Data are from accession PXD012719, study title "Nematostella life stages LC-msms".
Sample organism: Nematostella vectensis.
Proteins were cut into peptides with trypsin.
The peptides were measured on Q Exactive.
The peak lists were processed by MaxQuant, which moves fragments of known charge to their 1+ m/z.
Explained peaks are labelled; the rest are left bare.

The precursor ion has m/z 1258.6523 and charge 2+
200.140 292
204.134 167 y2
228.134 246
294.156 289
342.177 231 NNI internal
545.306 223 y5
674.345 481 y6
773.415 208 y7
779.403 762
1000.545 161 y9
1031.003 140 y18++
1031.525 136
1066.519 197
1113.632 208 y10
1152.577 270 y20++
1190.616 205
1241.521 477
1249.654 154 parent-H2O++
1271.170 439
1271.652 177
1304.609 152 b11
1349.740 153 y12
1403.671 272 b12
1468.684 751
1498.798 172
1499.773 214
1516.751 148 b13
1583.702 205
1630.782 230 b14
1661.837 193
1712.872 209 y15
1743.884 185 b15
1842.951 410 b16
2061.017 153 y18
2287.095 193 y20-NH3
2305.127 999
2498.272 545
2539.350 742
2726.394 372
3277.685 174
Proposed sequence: VLGWGYQFTDHVLNLVENNIGK [very high, 99%]
Mods: none | Formula: C116H174N30O33 | Monoisotopic mass: 2515.2860 Da | Precursor mass error: +1.6 ppm | Matched intensity: 36% | Bond coverage: 12 of 21 | Protein's organism: Nematostella vectensis | Precursor neutral mass: 2515.290 Da